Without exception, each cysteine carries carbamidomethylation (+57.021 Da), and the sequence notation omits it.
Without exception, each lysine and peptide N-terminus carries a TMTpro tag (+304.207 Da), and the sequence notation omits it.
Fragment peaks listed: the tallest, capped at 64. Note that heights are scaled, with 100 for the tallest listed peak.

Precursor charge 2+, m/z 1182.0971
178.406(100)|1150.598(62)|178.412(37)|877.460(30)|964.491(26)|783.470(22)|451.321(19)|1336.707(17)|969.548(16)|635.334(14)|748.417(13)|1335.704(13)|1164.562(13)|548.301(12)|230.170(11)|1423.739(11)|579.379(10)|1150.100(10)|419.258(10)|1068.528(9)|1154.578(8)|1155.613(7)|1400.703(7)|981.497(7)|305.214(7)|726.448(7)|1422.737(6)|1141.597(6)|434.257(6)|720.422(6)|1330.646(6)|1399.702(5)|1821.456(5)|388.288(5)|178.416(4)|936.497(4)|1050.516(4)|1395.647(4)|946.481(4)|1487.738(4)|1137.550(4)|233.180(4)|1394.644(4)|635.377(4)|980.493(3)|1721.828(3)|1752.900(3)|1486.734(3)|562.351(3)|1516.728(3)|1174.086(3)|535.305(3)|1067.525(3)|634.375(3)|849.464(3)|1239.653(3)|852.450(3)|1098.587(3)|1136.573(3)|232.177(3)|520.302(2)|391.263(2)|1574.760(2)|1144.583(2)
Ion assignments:
ion	m/z
tag ion	305.21
a1	391.26
b1	419.26
y1	451.32
a2	520.30
b2	548.30
y2-17	562.35
y2	579.38
b3	635.33
a4	720.42
y3	726.45
b4	748.42
y4	783.47
a5	849.46
b5	877.46
a6	936.50
b6-18	946.48
b6	964.49
y5	969.55
y6	1098.59
b8-64	1144.58
precursor-64^2+	1150.10
y7	1155.61
b10-64	1330.65
y9-64	1335.70
y9-64 M+1	1336.71
b10	1394.64
b10 M+1	1395.65
y9	1399.70
y9 M+1	1400.70
y10-64	1422.74
y10	1486.73
y10 M+1	1487.74
b11-64	1516.73
Possible identities:
1) NESLESPM(+15.99)GEWGFQK (firm, 99%)
Elemental formula: C92[13C]14H161N21[15N]4O33S; Monoisotopic mass: 2362.1760 Da; Precursor mass error: +1.5 ppm; Cleavages seen: 13 of 14; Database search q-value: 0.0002; Organism: Homo sapiens

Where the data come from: Organism: Homo sapiens. Sample conditions: strain: HCT116; material: cell lysate; extract: soluble fraction after 48-58 °C heat gradient; multiplexed treatments: water control, O-acetyl-ADP-ribose, ADP-ribose, nicotinamide, NAD, AMP (1 mM each). The protein sample was treated with trypsin for digestion. Recorded with HCD fragmentation (instrument: Orbitrap Fusion Lumos).